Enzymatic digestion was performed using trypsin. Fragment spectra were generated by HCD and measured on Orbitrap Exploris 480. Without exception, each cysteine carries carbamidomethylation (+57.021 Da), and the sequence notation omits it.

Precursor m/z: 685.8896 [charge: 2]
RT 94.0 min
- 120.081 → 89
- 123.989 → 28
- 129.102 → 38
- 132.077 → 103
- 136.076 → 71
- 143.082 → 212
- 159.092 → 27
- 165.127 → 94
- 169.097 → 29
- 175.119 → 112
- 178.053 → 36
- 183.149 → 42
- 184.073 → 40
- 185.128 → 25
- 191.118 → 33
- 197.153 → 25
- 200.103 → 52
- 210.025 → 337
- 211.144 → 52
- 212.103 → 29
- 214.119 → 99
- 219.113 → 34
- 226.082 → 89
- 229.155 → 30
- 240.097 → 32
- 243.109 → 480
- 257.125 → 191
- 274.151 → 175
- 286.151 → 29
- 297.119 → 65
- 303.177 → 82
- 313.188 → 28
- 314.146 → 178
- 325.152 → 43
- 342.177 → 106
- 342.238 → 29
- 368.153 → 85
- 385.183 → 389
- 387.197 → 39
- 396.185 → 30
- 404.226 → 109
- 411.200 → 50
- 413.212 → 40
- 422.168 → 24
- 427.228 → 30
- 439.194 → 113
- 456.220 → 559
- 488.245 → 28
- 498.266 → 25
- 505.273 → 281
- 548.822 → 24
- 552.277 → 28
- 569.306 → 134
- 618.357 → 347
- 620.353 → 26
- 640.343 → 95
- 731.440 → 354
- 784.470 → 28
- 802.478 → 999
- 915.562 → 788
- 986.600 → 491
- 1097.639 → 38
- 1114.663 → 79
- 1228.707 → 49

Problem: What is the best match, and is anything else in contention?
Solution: (carb)-VNQAIALLTTGAR (85%)

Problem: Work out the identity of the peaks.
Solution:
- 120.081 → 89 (n/a)
- 123.989 → 28 (n/a)
- 129.102 → 38 (n/a)
- 132.077 → 103 (n/a)
- 136.076 → 71 (n/a)
- 143.082 → 212 (b1)
- 159.092 → 27 (n/a)
- 165.127 → 94 (n/a)
- 169.097 → 29 (n/a)
- 175.119 → 112 (y1)
- 178.053 → 36 (n/a)
- 183.149 → 42 (n/a)
- 184.073 → 40 (n/a)
- 185.128 → 25 (int(AI))
- 191.118 → 33 (n/a)
- 197.153 → 25 (n/a)
- 200.103 → 52 (int(QA))
- 210.025 → 337 (n/a)
- 211.144 → 52 (n/a)
- 212.103 → 29 (n/a)
- 214.119 → 99 (n/a)
- 219.113 → 34 (n/a)
- 226.082 → 89 (n/a)
- 229.155 → 30 (n/a)
- 240.097 → 32 (b2-NH3)
- 243.109 → 480 (int(NQ))
- 257.125 → 191 (b2)
- 274.151 → 175 (n/a)
- 286.151 → 29 (y3-NH3)
- 297.119 → 65 (n/a)
- 303.177 → 82 (y3)
- 313.188 → 28 (int(QAI))
- 314.146 → 178 (int(NQA))
- 325.152 → 43 (n/a)
- 342.177 → 106 (n/a)
- 342.238 → 29 (n/a)
- 368.153 → 85 (b3-NH3)
- 385.183 → 389 (b3)
- 387.197 → 39 (y4-NH3)
- 396.185 → 30 (n/a)
- 404.226 → 109 (y4)
- 411.200 → 50 (n/a)
- 413.212 → 40 (n/a)
- 422.168 → 24 (n/a)
- 427.228 → 30 (int(NQAI))
- 439.194 → 113 (b4-NH3)
- 456.220 → 559 (b4)
- 488.245 → 28 (y5-NH3)
- 498.266 → 25 (n/a)
- 505.273 → 281 (y5)
- 548.822 → 24 (y11-H2O 2+)
- 552.277 → 28 (b5-NH3)
- 569.306 → 134 (b5)
- 618.357 → 347 (y6)
- 620.353 → 26 (n/a)
- 640.343 → 95 (b6)
- 731.440 → 354 (y7)
- 784.470 → 28 (y8-H2O)
- 802.478 → 999 (y8)
- 915.562 → 788 (y9)
- 986.600 → 491 (y10)
- 1097.639 → 38 (y11-NH3)
- 1114.663 → 79 (y11)
- 1228.707 → 49 (y12)